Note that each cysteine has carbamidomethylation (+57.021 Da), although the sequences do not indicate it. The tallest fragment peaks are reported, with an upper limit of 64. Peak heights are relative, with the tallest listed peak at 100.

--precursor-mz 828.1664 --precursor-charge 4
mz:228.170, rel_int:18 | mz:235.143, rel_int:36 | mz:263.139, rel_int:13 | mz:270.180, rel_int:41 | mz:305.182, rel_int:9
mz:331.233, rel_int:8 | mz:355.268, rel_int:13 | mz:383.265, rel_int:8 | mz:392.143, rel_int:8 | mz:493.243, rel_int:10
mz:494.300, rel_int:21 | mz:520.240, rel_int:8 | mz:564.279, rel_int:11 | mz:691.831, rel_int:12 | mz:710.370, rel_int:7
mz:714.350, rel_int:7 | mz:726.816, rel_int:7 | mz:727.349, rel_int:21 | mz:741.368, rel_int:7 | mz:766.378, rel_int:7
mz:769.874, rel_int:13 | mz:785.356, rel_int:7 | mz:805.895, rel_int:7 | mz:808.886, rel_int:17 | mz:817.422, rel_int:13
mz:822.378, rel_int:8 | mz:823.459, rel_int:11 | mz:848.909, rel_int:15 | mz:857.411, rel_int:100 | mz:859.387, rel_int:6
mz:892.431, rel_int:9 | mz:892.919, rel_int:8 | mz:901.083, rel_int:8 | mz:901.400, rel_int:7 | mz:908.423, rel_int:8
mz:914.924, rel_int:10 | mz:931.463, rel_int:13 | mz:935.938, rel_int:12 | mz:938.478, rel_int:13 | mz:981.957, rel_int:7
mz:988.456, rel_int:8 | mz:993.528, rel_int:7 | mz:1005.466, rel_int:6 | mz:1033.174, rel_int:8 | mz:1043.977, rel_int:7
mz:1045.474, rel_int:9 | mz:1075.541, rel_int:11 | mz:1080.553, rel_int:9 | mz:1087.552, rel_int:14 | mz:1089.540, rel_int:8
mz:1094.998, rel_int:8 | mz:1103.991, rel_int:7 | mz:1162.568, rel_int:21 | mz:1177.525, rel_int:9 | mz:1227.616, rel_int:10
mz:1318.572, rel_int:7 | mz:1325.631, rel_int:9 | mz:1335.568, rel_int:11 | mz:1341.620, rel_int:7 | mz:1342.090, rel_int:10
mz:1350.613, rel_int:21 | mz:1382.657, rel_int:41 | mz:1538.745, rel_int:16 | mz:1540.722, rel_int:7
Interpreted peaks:
y12: 1382.66
b3: 270.18
y26^2+: 1350.61
y4: 494.30
y10: 1162.57
int. VK: 228.17
y14: 1538.75
y16^2+: 848.91
y8: 938.48
a4: 355.27
y14^2+: 769.87
y12^2+: 691.83
y18^2+: 935.94
y7: 823.46
y9: 1075.54
y26-NH3^2+: 1342.09
y17^2+: 892.43
y11: 1325.63
b4: 383.27
y30^3+: 1033.17
y3: 331.23
y26-H2O^2+: 1341.62
y20^2+: 1043.98
y30-NH3^2+: 1540.72
y13^2+: 741.37
y6: 710.37
Assignment: IVGIVKPQEGTTSESSSAGVGYSHDLTDYLAK, very high, 99%
Modified residues: none
Theoretical neutral mass: 3308.6412 Da
Precursor error: -1.4 ppm
Bond coverage: 19 of 31
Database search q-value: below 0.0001
Order taken from the database: I1-V2, V5-K6, P7-T12, S13-E14, S17-A18, T27-D28, L30-K32

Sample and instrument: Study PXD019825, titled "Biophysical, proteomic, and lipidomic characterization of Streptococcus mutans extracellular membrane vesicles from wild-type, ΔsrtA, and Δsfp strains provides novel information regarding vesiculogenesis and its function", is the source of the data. Sample species: Streptococcus mutans serotype C. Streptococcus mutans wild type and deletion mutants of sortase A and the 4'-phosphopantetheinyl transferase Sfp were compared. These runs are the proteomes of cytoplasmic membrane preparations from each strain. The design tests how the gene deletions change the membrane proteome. The protease here was trypsin. Run on Q Exactive HF.